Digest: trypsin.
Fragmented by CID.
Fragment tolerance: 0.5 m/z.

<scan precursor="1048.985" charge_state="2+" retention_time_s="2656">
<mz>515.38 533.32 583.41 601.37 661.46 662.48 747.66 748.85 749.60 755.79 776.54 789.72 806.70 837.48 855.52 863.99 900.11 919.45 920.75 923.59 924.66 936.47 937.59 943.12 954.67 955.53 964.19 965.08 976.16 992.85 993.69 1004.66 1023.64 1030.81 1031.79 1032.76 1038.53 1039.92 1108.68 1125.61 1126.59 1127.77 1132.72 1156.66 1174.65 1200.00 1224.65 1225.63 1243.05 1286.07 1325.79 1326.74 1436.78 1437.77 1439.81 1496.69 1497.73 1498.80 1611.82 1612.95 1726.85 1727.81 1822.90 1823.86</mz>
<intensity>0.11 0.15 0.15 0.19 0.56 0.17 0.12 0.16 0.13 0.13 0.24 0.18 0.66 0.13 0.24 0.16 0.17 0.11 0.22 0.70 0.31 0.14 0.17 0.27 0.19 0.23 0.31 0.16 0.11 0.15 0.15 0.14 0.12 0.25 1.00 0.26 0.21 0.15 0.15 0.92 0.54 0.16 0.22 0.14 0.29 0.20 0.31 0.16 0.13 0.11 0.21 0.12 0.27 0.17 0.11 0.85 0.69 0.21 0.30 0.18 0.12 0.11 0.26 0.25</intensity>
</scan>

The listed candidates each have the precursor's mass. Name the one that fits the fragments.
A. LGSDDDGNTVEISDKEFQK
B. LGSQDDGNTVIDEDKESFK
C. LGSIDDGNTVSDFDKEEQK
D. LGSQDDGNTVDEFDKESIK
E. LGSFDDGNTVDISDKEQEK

Option C, LGSIDDGNTVSDFDKEEQK. Tally of matched b and y ions: 8 for A, 4 for B, 23 for C, 5 for D and 10 for E.

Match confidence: near certain, 99%
Marked peaks:
y9 1125.61
y13 1496.69
y7 923.59
y13 isotope 1497.73
y14++ 806.70
y5 661.46
y9 isotope 1126.59
y10 1224.65
y17++ 964.19
y7 isotope 924.66
y14 1611.82
b12 1174.65
b14 1436.78
b17 1822.90
b17 isotope 1823.86
y6 776.54
b9-H2O 855.52
b10-NH3 955.53
y16++ 920.75
y11 1325.79
y8 1038.53
b6 601.37
y14 isotope 1612.95
b14 isotope 1437.77
y5 isotope 662.48
y13++ 748.85
y10 isotope 1225.63
y15++ 863.99
y4 533.32
parent-H2O++ 1039.92
b6-H2O 583.41
b12-H2O 1156.66
y15 1726.85
y11 isotope 1326.74
y4-H2O 515.38
y12 1439.81
b18++ 976.16
y15 isotope 1727.81